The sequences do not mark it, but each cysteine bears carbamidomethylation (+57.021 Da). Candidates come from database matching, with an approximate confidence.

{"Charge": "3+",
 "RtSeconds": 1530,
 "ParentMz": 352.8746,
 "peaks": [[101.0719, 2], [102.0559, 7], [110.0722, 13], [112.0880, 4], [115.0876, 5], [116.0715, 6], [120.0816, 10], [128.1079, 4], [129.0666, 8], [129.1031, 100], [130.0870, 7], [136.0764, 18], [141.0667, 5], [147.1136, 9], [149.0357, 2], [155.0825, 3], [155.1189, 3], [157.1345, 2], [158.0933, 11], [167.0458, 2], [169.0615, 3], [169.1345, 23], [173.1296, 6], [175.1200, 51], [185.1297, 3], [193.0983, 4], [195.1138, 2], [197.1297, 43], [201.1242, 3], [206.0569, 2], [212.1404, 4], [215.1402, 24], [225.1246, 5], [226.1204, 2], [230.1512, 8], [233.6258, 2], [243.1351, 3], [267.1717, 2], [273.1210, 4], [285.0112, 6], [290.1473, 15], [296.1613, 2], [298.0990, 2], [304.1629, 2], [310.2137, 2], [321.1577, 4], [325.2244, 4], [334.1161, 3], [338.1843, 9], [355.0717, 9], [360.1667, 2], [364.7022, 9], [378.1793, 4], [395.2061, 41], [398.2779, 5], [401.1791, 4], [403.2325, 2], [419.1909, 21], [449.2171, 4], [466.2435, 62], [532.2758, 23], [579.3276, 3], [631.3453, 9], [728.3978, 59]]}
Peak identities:
ion	m/z
y1	175.1200
y2	290.1473
y3	419.1909
y4	532.2758
y5	631.3453
y6	728.3978
y6++	364.7022
b2	201.1242
y1-NH3	158.0933
y2-NH3	273.1210
y3-H2O	401.1791
a2	173.1296
internal PVI	310.2137
internal KPV	325.2244
imm. E	102.0559
imm. R-NH3	112.0880
Proposed peptide: VTKPVIEDR, 99%
Modifications: none
Calculated mass: 1055.5975 Da
Intensity explained: 32%
Bond coverage: 7 of 8
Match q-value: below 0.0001
Taxon: Candida albicans
Stretches of unproven order: V1-T2

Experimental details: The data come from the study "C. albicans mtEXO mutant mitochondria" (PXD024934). Source organism: Candida albicans. Recorded for this sample: material: isolated mitochondria; extract: FASP trypsin digest. Protease: trypsin. Instrument: LTQ Orbitrap Elite (fragmentation by HCD).